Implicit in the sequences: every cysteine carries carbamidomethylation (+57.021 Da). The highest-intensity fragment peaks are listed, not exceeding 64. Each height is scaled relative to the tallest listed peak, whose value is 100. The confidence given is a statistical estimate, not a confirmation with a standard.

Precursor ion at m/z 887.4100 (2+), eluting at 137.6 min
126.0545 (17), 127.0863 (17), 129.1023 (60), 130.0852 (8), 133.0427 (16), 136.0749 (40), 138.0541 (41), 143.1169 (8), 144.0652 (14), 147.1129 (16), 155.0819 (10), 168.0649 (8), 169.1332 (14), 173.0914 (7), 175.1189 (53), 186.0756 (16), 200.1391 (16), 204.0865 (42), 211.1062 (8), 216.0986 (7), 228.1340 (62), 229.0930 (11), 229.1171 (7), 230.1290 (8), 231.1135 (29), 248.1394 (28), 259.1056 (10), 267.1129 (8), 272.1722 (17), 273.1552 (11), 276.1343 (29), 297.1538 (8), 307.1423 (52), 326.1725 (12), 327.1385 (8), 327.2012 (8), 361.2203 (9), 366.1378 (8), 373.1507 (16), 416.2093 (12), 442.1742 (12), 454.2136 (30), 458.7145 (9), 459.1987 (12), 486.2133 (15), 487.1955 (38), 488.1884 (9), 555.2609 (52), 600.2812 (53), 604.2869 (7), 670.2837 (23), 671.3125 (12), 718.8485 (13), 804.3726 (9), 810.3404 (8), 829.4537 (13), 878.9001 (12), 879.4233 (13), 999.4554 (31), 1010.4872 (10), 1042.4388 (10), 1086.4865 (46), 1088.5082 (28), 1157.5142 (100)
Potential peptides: {"QFNNIASITDDTFCK": "99%"}
PTMs: only the fixed ones
Calculated mass: 1772.8039 Da
Share of listed intensity explained: 55%
Source protein: Mimecan (OGN, P20774)
Residues: 242-256
Precursor neutral mass: 1772.805 Da
Order not fixed by the main ion series: Q1-F2, N3-I5, I8-D10
Peaks accounted for: 129.1023 = y1-H2O+, 130.0852 = y1-NH3+, 133.0427 = immonium C(cam), 147.1129 = y1+, 200.1391 = NI-CO internal, 228.1340 = NI internal, 229.0930 = NN internal, 248.1394 = a2+, 259.1056 = b2-NH3+, 276.1343 = b2+, 307.1423 = y2+, 373.1507 = b3-NH3+, 454.2136 = y3+, 486.2133 = b4-H2O+, 487.1955 = b4-NH3+, 555.2609 = y4+, 600.2812 = b5-NH3+, 670.2837 = y5+, 671.3125 = b6-NH3+, 878.9001 = p-NH3++, 999.4554 = y8+, 1086.4865 = y9+, 1157.5142 = y10+

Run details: The specimen is from Homo sapiens. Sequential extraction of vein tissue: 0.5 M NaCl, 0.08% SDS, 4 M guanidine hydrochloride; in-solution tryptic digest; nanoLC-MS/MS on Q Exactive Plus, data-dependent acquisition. Recorded for this sample: material: saphenous vein tissue; clinical group: normal saphenous vein; extract: 4 M guanidine hydrochloride extract. How were the ions fragmented? By HCD.